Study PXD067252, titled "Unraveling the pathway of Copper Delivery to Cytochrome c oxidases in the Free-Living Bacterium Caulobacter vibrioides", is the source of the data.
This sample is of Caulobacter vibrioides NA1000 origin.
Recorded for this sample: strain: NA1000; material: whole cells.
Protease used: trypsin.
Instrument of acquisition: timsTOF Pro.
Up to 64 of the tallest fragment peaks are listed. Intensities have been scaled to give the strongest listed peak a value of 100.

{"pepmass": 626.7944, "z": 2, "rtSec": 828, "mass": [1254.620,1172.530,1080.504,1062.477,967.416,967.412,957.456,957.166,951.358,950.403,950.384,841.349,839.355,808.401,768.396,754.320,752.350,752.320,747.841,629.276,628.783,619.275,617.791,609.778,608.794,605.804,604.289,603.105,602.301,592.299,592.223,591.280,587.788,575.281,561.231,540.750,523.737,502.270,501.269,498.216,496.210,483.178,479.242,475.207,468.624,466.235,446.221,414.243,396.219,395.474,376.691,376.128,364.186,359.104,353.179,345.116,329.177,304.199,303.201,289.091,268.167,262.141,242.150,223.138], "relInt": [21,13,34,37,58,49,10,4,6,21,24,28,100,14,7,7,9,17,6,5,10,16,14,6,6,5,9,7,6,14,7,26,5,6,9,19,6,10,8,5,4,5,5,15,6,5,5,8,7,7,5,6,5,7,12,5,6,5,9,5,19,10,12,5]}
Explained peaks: 262.141 y2, 592.299 y5, 752.320 y6, 839.355 y7, 967.416 y8, 1080.504 y9, 540.750 y9++, 591.280 y10++, 414.243 b4, 501.269 b5, 446.221 y4-H2O, 950.384 y8-NH3, 475.207 y8-H2O++, 1062.477 y9-H2O, 268.167 b3-H2O, 396.219 b4-H2O, 617.791 p-H2O++, 242.150 int(LQ), 376.128 int(QSC[Carbamidomethyl])
Peptide candidates:
#1 ATLQSC[Carbamidomethyl]QTTDK, 99%
Modifications: carbamidomethylation on C6
Chemical formula: C49H85N15O21S
Theoretical neutral mass: 1251.5765 Da
Matched intensity: 52%
Backbone bonds with an ion: 7 of 10
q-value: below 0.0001
Source protein: Uncharacterized protein (CCNA_03899, A0A0H3IFM4)
Residues: 20-30
Protein's organism: Caulobacter vibrioides
Precursor neutral mass: 1251.574 Da
Order not fixed by the main ion series: Q7-T9, D10-K11